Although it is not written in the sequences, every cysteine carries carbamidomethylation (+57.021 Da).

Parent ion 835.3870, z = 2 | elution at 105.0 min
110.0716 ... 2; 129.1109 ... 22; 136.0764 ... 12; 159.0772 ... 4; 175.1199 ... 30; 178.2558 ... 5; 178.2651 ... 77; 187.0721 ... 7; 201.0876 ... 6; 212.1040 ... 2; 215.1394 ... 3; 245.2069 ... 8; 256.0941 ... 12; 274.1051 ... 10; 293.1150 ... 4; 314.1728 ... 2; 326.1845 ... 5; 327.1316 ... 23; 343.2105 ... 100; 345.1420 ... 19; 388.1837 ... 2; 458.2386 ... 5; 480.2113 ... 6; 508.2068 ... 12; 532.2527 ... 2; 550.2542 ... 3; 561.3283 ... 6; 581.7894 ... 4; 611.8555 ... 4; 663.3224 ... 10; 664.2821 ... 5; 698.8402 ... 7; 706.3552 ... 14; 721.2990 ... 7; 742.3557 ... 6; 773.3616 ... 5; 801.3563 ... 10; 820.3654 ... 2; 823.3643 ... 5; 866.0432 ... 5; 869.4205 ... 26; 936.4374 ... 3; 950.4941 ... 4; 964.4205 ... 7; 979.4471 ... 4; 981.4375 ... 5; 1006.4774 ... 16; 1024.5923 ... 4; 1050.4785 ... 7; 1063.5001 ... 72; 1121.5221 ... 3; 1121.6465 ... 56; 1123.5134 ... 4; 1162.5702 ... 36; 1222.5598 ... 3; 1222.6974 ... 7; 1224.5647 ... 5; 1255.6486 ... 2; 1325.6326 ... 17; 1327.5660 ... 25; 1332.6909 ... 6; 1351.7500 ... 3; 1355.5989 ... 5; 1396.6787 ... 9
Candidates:
* DASAYVGHYTFDPAR (prob. 0.99)
Theoretical neutral mass: 1668.7532 Da; Mass error: +3.7 ppm; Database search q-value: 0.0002; Protein: Hypothetical conserved protein (RHE_PE00221, Q2K0L2); Protein's organism: Rhizobium etli
Ions assigned: 175.1199 y1, 343.2105 y3, 458.2386 y4, 706.3552 y6, 869.4205 y7, 1006.4774 y8, 1063.5001 y9, 532.2527 y9^2+, 1162.5702 y10, 581.7894 y10^2+, 1325.6326 y11, 663.3224 y11^2+, 1396.6787 y12, 698.8402 y12^2+, 742.3557 y13^2+, 187.0721 b2, 274.1051 b3, 345.1420 b4, 508.2068 b5, 801.3563 b8, 964.4205 b9, 1327.5660 b12, 664.2821 b12^2+, 326.1845 y3-17, 256.0941 b3-18, 327.1316 b4-18, 159.0772 a2, 480.2113 a5, 773.3616 a8, 110.0716 immonium H, 136.0764 immonium Y
Further peaks fit a co-eluting peptide: GVYETPGGTILLSAHR, charge 2, m/z 835.95; its peaks: 550.2542 b5, 1024.5923 y10, 1121.6465 y11, 1222.6974 y12

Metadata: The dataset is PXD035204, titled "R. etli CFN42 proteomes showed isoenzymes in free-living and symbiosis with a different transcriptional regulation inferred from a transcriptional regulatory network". Sample organism: Rhizobium etli CFN 42. Conditions of this sample: strain: CFN42; material: bacteroids from root nodules; setting: symbiosis with Phaseolus vulgaris; time: 18 days post-inoculation. Protease used: trypsin. The measurements used LTQ as the mass spectrometer and HCD for fragmentation.